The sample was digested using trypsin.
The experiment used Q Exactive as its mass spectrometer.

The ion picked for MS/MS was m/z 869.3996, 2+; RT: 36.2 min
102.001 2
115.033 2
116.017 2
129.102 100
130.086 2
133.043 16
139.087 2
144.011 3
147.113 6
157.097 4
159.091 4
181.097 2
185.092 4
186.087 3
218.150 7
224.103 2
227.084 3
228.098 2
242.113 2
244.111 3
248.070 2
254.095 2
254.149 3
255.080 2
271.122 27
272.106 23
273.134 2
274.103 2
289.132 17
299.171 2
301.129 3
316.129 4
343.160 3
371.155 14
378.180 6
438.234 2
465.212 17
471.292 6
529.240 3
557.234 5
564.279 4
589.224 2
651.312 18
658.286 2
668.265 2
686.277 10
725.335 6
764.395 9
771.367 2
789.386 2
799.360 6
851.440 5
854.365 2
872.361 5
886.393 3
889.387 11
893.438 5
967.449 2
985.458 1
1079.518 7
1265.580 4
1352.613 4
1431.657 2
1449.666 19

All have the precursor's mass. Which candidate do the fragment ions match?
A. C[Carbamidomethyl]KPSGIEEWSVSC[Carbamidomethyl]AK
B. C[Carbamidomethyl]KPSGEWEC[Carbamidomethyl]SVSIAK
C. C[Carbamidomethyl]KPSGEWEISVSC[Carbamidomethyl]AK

C, sequence C[Carbamidomethyl]KPSGEWEISVSC[Carbamidomethyl]AK. Matched fragment ions of the b and y series: 12 for A, 11 for B and 15 for C.

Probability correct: 99%
Ion assignments: 129.102 y1-H2O, 130.086 y1-NH3, 133.043 a1, 147.113 y1, 157.097 int PS-CO, 159.091 imm. W, 185.092 int PS, 218.150 y2, 224.103 int PSG-H2O, 242.113 int PSG, 248.070 int SC[Carbamidomethyl], 271.122 b2-H2O, 272.106 b2-NH3, 274.103 int SGE, 289.132 b2, 316.129 int EW, 371.155 int PSGE, 378.180 y3, 465.212 y4, 557.234 int PSGEW, 564.279 y5, 651.312 y6, 686.277 int PSGEWE, 725.335 y13^2, 764.395 y7, 789.386 y14^2, 893.438 y8, 1079.518 y9, 1265.580 y11, 1352.613 y12, 1431.657 y13-H2O, 1449.666 y13